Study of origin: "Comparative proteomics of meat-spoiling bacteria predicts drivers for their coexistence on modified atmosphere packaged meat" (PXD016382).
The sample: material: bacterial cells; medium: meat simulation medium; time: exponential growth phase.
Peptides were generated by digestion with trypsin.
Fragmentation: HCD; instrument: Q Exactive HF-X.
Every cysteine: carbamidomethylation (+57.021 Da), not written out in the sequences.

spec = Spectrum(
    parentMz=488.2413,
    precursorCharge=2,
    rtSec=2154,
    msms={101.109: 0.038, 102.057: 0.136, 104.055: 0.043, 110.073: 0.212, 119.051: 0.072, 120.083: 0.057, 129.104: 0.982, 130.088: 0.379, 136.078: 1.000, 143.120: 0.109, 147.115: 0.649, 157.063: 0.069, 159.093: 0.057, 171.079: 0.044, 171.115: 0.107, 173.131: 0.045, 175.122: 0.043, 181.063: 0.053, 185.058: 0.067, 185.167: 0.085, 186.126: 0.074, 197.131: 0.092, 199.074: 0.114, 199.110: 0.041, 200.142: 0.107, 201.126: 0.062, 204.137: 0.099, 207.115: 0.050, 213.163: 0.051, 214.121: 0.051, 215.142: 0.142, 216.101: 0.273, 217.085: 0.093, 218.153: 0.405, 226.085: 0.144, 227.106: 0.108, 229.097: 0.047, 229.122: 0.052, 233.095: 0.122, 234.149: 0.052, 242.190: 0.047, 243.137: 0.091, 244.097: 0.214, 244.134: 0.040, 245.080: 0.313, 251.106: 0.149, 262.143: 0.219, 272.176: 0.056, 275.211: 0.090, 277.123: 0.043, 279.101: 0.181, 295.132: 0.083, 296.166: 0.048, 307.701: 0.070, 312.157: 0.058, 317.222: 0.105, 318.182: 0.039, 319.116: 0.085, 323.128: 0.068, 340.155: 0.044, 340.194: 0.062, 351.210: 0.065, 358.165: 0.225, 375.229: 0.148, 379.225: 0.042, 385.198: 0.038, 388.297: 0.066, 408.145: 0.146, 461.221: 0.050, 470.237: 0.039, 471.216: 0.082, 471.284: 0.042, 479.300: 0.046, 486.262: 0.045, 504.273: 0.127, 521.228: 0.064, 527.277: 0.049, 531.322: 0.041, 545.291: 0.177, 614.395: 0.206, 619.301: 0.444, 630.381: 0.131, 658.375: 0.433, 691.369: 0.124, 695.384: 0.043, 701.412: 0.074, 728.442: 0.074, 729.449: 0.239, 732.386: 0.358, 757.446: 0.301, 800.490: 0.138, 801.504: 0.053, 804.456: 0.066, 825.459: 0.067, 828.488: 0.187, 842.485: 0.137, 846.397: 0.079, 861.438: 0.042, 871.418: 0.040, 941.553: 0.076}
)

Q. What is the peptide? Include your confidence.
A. NEIDELDK (99%)

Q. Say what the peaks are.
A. [(129.104, "y1-18"), (147.115, "y1"), (619.301, "y5"), (130.088, "y1-17"), (732.386, "y6"), (216.101, "a2"), (358.165, "int(EID)"), (262.143, "y2"), (244.097, "b2"), (375.229, "y3"), (226.085, "b2-18"), (102.057, "Imm-E"), (504.273, "y4"), (486.262, "y4-18"), (340.155, "b3-17"), (861.438, "y7"), (244.134, "y2-18"), (101.109, "Imm-K")]
Probable co-eluting peptide: YDELVNNPEIKK [z=3] - y2 275.211, b2 279.101, y3 388.297, b3 408.145, b4 521.228, y5 614.395, y6 728.442, y7 842.485, y8 941.553